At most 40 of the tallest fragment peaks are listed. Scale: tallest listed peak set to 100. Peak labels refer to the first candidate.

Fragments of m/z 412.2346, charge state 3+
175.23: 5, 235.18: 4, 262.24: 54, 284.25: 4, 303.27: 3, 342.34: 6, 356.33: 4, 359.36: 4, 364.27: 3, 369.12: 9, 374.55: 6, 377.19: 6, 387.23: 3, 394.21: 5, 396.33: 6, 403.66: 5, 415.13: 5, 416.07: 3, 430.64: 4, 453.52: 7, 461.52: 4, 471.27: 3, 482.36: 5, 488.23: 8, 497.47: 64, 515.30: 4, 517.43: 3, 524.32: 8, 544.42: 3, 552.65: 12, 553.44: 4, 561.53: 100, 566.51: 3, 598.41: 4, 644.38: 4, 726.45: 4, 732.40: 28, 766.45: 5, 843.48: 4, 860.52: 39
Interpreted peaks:
175.23 y1
262.24 y2
356.33 b6^2
377.19 y3
497.47 y8^2
524.32 y4
552.65 y9-18^2
561.53 y9^2
598.41 b5
766.45 y6
Top hit: IKAREIFDSR [almost certain]
Theoretical neutral mass: 1233.6830 Da
Precursor mass error: -0.8 ppm
Backbone bonds with an ion: 8 of 9
Protein: phosphopyruvate hydratase (LOC110073260, A0A6J0SSP7)
Location: 45-54

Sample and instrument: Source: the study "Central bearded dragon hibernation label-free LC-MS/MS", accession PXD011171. Material from Pogona vitticeps was analysed. Digested with trypsin. The instrument was Orbitrap Fusion Lumos. Expect fragment mass errors of up to 0.5 m/z.